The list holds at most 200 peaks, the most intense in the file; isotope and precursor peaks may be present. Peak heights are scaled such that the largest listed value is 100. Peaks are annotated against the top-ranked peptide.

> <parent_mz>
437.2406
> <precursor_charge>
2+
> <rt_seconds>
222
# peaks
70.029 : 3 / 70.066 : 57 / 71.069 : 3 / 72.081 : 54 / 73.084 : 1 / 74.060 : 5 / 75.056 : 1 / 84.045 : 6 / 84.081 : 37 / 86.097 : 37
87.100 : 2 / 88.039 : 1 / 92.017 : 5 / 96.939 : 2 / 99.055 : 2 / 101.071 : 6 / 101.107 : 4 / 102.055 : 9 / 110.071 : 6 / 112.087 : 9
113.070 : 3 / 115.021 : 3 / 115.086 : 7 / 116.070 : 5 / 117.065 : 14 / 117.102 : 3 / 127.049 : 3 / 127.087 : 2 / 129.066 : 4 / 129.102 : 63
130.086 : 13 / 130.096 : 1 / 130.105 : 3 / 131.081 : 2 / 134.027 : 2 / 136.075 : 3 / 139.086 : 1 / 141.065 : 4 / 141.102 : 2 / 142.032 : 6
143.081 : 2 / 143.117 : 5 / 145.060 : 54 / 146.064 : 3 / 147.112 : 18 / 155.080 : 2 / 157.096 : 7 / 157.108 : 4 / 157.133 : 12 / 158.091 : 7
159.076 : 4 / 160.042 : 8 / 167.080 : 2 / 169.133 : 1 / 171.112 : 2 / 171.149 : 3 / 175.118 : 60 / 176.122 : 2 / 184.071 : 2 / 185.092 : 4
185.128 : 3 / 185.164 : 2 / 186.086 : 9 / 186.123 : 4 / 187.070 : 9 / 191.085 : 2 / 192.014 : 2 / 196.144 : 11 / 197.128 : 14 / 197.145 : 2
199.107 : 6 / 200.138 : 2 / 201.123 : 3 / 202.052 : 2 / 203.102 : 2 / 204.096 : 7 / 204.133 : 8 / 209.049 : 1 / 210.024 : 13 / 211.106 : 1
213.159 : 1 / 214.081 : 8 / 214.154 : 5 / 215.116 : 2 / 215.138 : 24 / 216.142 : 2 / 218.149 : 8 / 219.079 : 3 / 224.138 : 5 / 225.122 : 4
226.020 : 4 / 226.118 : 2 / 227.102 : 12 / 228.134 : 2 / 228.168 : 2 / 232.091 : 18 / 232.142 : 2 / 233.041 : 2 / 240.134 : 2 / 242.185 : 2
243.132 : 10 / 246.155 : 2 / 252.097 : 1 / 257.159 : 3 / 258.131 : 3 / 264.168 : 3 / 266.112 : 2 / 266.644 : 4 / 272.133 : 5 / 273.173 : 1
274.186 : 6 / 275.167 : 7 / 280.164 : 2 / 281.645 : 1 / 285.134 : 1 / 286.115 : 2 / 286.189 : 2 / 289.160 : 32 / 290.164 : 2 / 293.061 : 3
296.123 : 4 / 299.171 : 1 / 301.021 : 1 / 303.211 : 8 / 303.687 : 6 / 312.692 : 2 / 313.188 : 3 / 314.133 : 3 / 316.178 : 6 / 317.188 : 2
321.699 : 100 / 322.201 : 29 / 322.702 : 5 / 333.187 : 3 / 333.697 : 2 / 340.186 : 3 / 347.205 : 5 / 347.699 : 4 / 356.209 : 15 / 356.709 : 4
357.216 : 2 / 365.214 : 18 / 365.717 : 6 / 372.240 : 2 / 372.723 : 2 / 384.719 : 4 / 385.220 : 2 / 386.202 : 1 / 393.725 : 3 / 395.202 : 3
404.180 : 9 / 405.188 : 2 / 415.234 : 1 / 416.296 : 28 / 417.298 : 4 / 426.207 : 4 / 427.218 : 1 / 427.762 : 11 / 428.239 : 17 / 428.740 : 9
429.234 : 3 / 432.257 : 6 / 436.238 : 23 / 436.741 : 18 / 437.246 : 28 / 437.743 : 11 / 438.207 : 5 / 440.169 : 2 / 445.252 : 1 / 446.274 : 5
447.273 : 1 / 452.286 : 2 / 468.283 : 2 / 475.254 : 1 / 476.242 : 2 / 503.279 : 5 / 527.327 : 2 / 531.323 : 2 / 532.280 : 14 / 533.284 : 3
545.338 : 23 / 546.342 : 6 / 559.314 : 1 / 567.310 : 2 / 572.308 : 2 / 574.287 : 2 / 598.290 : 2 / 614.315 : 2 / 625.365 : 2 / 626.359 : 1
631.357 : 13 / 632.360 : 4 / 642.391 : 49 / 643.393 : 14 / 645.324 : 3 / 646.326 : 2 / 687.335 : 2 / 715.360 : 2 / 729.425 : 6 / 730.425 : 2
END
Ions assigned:
175.118,y1 +R
303.211,y2 +K
416.296,y3 +L
545.338,y4 +E
273.173,y4²⁺
642.391,y5 +P
321.699,y5²⁺
729.425,y6 +S
365.214,y6²⁺
393.725,y7²⁺ +G
145.060,b2 +SG
232.091,b3 +S
157.108,y1-H2O
158.091,y1-NH3
286.189,y2-NH3
527.327,y4-H2O
264.168,y4-H2O²⁺
625.365,y5-NH3
312.692,y5-H2O²⁺
313.188,y5-NH3²⁺
356.209,y6-H2O²⁺
384.719,y7-H2O²⁺
127.049,b2-H2O
214.081,b3-H2O
117.065,a2
204.096,a3
428.239,precursor-H2O²⁺
157.096,int SP-CO
167.080,int SP-H2O
185.092,int SP
199.107,int PE-CO
215.138,int EL-CO
225.122,int EL-H2O
227.102,int PE
242.185,int LK
243.132,int EL
296.123,int SPE-H2O
314.133,int SPE
340.186,int PEL
427.218,int SPEL
468.283,int PELK
70.066,P immonium
84.045,E-H2O immonium
84.081,K-NH3 immonium
86.097,L/I immonium
101.107,K immonium
102.055,E immonium
112.087,R-NH3 immonium
71.069,P immonium 13C
87.100,L/I immonium 13C
146.064,b2 13C
176.122,y1 13C
216.142,int EL-CO 13C
322.201,y5²⁺ 13C
322.702,y5²⁺ 13C2
356.709,y6-H2O²⁺ 13C
365.717,y6²⁺ 13C
385.220,y7-H2O²⁺ 13C
417.298,y3 13C
428.740,precursor-H2O²⁺ 13C
546.342,y4 13C
643.393,y5 13C
730.425,y6 13C
Best match: SGSPELKR
ID confidence: almost certain
Mods: none
Precursor error: -5.6 ppm
Explained intensity: 53%
Bond coverage: 7 of 7
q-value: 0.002
Protein match: HEAT repeat domain-containing protein (NITMOv2_4497, A0A0K2GIV6)

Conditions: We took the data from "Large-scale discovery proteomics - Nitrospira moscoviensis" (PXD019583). The sample was obtained from Nitrospira moscoviensis. Experimental condition: run type: fraction series; strain: M-1; genome: NZ_CP011801.1; material: cells; medium: NOB mineral salts medium with nitrite; setting: membrane bioreactor, steady state; extract: soluble protein fraction, high pH reversed-phase fractionated; fraction: high pH fraction 1. Cleaved with trypsin. Spectra were acquired on Q Exactive.